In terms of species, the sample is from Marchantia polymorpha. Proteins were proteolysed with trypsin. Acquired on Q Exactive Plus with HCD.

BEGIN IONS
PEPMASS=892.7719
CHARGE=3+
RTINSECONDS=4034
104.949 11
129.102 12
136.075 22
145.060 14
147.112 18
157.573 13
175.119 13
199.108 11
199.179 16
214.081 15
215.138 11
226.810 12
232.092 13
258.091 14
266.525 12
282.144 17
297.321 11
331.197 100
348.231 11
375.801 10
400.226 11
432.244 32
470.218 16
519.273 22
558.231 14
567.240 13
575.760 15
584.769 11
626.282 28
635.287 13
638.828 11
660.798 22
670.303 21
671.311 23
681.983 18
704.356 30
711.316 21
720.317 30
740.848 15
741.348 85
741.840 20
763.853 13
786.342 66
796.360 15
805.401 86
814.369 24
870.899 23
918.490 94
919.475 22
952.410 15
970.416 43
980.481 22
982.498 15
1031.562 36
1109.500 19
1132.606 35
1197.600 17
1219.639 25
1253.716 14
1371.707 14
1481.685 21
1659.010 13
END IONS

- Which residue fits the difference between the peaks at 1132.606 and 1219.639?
  Taking the difference yields 87.033, in agreement with serine (S), residue mass 87.032.

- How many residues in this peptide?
  Number of residues: 25.

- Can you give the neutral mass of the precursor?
  2675.294 Da [(m/z − 1.00728) × 3].

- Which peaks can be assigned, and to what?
  147.112 = y1, 331.197 = y3, 432.244 = y4, 519.273 = y5, 704.356 = y7, 805.401 = y8, 918.490 = y9, 1031.562 = y10, 1132.606 = y11, 1219.639 = y12, 558.231 = b4, 671.311 = b5, 786.342 = b6, 970.416 = b8, 584.769 = b10^2+, 635.287 = b11^2+, 129.102 = y1-H2O, 952.410 = b8-H2O, 575.760 = b10-H2O^2+, 626.282 = b11-H2O^2+, 670.303 = b12-NH3^2+, 720.317 = b13-H2O^2+, 763.853 = b14-H2O^2+, 814.369 = b15-H2O^2+, 870.899 = b16-H2O^2+, 199.108 = internal-PT, 215.138 = internal-TI, 282.144 = internal-PSP, 136.075 = immonium Y

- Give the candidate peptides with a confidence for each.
  YEHQLDPSPTTSTSTILTNASTPSK [99%]

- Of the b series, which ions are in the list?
  b4, b5, b6, b8, b10 and b11.

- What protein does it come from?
  1-phosphatidylinositol 4-kinase (AXG93_4586s1020, A0A176WFK7), residues 251 to 275.

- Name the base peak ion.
  The signal at m/z 331.197 is annotated y3: the last 3 residues (PSK), charge 1+.

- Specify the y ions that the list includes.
  y1, y3, y4, y5, y7, y8, y9, y10, y11 and y12.